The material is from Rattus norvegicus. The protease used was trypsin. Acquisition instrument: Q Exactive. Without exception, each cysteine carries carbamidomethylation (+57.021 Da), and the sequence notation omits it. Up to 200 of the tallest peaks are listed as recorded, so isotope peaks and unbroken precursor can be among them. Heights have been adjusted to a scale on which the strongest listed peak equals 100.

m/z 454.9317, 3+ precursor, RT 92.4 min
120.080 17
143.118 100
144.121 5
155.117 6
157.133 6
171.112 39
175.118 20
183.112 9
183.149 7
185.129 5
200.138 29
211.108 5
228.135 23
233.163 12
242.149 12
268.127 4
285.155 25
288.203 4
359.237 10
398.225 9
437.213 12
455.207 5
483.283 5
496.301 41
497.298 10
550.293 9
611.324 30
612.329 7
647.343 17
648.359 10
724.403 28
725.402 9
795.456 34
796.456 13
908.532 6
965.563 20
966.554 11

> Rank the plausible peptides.
GLNLGLALDHALR
Assignment confidence: confident
Lower-ranked matches: nothing close

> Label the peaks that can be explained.
143.12 (a2+) | 496.30 (y4+) | 171.11 (b2+) | 795.46 (y7+) | 611.32 (y5+) | 200.14 (int(LN-CO)) | 724.40 (y6+) | 285.16 (b3+) | 228.14 (int(LN)) | 965.56 (y9+) | 175.12 (y1+) | 796.46 (y7+ 13C) | 242.15 (int(GLA)) | 437.21 (int(ALDH)) | 359.24 (y3+) | 398.23 (y7++) | 725.40 (y6+ 13C) | 612.33 (y5+ 13C) | 157.13 (int(LA-CO)) | 908.53 (y8+) | 483.28 (y9++) | 144.12 (a2+ 13C) | 185.13 (int(LA)) | 288.20 (y2+) | 268.13 (b3-NH3+)

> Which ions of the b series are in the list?
b2 and b3.

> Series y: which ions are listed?
y1, y2, y3, y4, y5, y6, y7, y8 and y9.

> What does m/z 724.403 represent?
Peak m/z 724.403 -> y6+: the last 6 residues (LDHALR), charge 1+.

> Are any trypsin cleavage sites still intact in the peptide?
No, none.